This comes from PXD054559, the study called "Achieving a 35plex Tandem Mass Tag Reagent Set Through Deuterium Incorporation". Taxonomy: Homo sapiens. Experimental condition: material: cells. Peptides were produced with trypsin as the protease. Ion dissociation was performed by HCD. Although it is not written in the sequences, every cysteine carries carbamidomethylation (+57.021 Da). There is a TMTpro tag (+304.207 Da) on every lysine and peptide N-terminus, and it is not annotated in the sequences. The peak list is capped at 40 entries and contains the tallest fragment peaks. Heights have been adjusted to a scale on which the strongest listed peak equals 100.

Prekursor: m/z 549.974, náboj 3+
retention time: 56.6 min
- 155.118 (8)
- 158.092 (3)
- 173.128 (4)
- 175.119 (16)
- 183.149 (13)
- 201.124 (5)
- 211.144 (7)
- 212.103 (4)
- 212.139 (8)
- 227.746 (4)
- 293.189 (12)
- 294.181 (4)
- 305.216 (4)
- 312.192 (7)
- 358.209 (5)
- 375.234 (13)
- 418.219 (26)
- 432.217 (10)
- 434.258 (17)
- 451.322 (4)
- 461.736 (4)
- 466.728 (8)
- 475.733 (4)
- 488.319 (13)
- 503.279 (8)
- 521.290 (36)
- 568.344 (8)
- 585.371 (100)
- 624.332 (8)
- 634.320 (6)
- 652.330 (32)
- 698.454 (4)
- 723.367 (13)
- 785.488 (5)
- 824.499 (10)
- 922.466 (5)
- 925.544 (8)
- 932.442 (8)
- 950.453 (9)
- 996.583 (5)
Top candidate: ESMAT(-18.01)GSIPITVR
Confidence in the match: likely, 80%
Alternatives: something unlisted - unlikely, 20%
Marked peaks:
- 155.118 (8) n/a
- 158.092 (3) y1-NH3
- 173.128 (4) internal SI-CO
- 175.119 (16) y1
- 183.149 (13) internal IP-CO
- 201.124 (5) internal SI
- 211.144 (7) internal IP
- 212.103 (4) internal AT(-18.01)G
- 212.139 (8) n/a
- 227.746 (4) n/a
- 293.189 (12) y5++
- 294.181 (4) internal PIT-H2O
- 305.216 (4) intact tag
- 312.192 (7) internal PIT
- 358.209 (5) y3-NH3
- 375.234 (13) y3
- 418.219 (26) n/a
- 432.217 (10) n/a
- 434.258 (17) b1
- 451.322 (4) n/a
- 461.736 (4) n/a
- 466.728 (8) n/a
- 475.733 (4) n/a
- 488.319 (13) y4
- 503.279 (8) b2-H2O
- 521.290 (36) b2
- 568.344 (8) y5-NH3
- 585.371 (100) y5
- 624.332 (8) a3
- 634.320 (6) b3-H2O
- 652.330 (32) b3
- 698.454 (4) y6
- 723.367 (13) b4
- 785.488 (5) y7
- 824.499 (10) y8-H2O
- 922.466 (5) a7
- 925.544 (8) y9
- 932.442 (8) b7-H2O
- 950.453 (9) b7
- 996.583 (5) y10